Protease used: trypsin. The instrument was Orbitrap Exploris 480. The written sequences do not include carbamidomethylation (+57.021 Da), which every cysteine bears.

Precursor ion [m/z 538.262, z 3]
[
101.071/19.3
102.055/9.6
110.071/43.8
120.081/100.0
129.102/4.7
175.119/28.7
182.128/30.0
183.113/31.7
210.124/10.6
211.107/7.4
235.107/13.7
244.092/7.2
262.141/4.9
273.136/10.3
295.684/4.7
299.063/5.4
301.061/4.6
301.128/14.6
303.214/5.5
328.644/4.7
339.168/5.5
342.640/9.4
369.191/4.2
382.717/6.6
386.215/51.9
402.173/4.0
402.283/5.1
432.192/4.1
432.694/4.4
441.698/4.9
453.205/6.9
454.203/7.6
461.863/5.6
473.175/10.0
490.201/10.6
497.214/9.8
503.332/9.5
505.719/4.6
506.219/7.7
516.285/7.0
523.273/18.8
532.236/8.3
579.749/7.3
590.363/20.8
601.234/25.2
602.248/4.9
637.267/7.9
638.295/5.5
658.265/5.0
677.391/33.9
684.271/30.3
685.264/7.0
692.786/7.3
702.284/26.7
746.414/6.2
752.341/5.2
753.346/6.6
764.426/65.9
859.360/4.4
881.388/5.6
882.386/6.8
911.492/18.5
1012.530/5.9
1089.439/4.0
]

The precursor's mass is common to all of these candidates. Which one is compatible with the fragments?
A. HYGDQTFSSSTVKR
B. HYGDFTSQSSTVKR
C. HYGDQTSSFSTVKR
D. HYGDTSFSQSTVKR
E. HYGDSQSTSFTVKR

A: HYGDQTFSSSTVKR.

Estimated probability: 0.99
Assignments: 120.081 F immonium | 764.426 y7 | 110.071 H immonium | 677.391 y6 | 684.271 b6-18 | 175.119 y1 | 702.284 b6 | 601.234 b5 | 590.363 y5 | 101.071 Q immonium | 911.492 y8 | 301.128 b2 | 235.107 FS internal | 273.136 a2 | 473.175 b4 | 503.332 y4 | 342.640 b6-18^2 | 244.092 DQ internal | 685.264 b6-17 | 382.717 y7^2 | 746.414 y7-18 | 1012.530 y9 | 303.214 y2 | 402.283 y3 | 295.684 y5^2